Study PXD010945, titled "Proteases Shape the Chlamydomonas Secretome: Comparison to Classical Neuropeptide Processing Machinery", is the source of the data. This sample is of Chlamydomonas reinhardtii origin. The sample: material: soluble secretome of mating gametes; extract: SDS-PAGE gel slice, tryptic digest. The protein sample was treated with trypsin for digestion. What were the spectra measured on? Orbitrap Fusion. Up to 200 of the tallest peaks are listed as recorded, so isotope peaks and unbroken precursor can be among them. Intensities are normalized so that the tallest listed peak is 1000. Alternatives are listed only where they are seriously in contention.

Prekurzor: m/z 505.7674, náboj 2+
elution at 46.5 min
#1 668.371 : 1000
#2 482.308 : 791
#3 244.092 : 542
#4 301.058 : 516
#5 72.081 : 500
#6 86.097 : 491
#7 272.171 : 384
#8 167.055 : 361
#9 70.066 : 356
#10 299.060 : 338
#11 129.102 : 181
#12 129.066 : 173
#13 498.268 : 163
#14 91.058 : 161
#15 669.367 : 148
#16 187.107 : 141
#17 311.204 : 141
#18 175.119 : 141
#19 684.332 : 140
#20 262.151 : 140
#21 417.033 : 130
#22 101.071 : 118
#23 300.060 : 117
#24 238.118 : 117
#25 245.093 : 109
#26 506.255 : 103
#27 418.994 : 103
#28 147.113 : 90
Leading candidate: AGDVGEPIPR - 0.99
Mods: none; Formula: C43H71N13O15; Monoisotopic mass: 1009.5193 Da; Mass error: +1.0 ppm; Cleavages seen: 6 of 9; Precursor neutral mass: 1009.520 Da; Residues the ladder does not order: A1-G2, G5-E6, P7-I8
Labelled peaks: y1 at 175.119, y2 at 272.171, y4 at 482.308, y6 at 668.371, b2 at 129.066, b3 at 244.092, a2 at 101.071, immonium P at 70.066, immonium V at 72.081, immonium L/I at 86.097, b3 iso1 at 245.093